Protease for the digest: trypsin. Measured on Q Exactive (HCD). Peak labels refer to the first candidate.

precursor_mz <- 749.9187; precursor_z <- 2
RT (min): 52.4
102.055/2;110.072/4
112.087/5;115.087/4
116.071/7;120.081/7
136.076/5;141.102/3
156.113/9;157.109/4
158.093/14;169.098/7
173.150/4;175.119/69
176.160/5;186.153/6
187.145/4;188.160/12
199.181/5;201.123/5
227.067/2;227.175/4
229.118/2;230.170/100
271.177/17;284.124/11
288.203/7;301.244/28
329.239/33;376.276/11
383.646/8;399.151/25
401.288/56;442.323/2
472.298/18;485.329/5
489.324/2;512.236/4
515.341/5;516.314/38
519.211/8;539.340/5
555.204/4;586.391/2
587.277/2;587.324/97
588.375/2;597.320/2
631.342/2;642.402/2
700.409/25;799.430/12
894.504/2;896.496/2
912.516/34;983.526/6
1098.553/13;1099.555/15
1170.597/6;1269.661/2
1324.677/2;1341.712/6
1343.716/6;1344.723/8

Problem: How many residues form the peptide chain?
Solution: The peptide is 11 residues long.

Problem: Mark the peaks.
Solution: {"cleaved tag": 230.170, "b3": 587.324, "y1": 175.119, "y3": 401.288, "y4": 516.314, "y8": 912.516, "b1": 329.239, "a1": 301.244, "int. PADD": 399.151, "b4": 700.409, "b2": 472.298, "y2-NH3": 271.177, "b8 13C": 1099.555, "y1-NH3": 158.093, "b8": 1098.553, "y7": 799.430, "int. PAD": 284.124, "y2": 288.203, "int. PA": 169.098, "b7": 983.526, "y10": 1170.597, "int. DL-CO": 201.123, "imm. R-NH3": 112.087, "int. IL-CO": 199.181, "y1-H2O": 157.109, "int. PADDI": 512.236, "int. IL": 227.175, "int. PA-CO": 141.102, "y8-H2O": 894.504, "int. DL": 229.118, "y5": 631.342}

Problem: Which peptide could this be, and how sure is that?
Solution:
1. [+229.1629]-VE[+14.0157]DLPADDILR (90%)

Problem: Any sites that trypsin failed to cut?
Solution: None present.

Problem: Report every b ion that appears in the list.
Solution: b1, b2, b3, b4, b7 and b8.